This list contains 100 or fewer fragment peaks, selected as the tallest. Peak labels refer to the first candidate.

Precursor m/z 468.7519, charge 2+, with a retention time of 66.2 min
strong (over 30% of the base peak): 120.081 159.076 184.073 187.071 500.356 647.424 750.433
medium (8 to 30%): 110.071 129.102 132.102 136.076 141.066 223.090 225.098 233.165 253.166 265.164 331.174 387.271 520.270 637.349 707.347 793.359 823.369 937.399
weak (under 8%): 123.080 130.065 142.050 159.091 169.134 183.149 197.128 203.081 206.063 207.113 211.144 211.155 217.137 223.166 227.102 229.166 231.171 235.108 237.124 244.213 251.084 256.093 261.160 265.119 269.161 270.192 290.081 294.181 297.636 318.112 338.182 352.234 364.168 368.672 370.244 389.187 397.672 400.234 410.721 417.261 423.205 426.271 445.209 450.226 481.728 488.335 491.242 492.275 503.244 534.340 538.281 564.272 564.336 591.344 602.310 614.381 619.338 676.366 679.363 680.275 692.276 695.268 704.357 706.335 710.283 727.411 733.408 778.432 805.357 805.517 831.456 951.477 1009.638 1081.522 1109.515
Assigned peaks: 132.10: y1, 231.17: y2, 387.27: y3, 500.36: y4, 647.42: y5, 750.43: y6, 187.07: b2, 290.08: b3, 706.34: b6, 370.24: y3-NH3, 733.41: y6-NH3, 159.08: a2, 223.09: internal CF-CO, 233.17: internal FI-CO, 251.08: internal CF, 261.16: internal FI, 270.19: internal IR, 364.17: internal CFI, 417.26: internal FIR, 520.27: internal CFIR, 120.08: Imm-F
Call: DACFIRVI (confident)
Monoisotopic mass: 935.4899 Da
Explained intensity: 54%
Bonds covered: 6 of 7
Protein: 26S proteasome regulatory subunit 7 (PSMC2, P35998)
Protein positions: 234-241
Organism: Homo sapiens

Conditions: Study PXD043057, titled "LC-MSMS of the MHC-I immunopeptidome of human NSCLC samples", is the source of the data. The biological material was derived from Homo sapiens. Recorded for this sample: material: lung tumor tissue; clinical group: non-small cell lung carcinoma; extract: MHC class I immunoprecipitation (W6/32), eluted peptides. Undigested sample; no protease applied. Instrument for these spectra: orbitrap.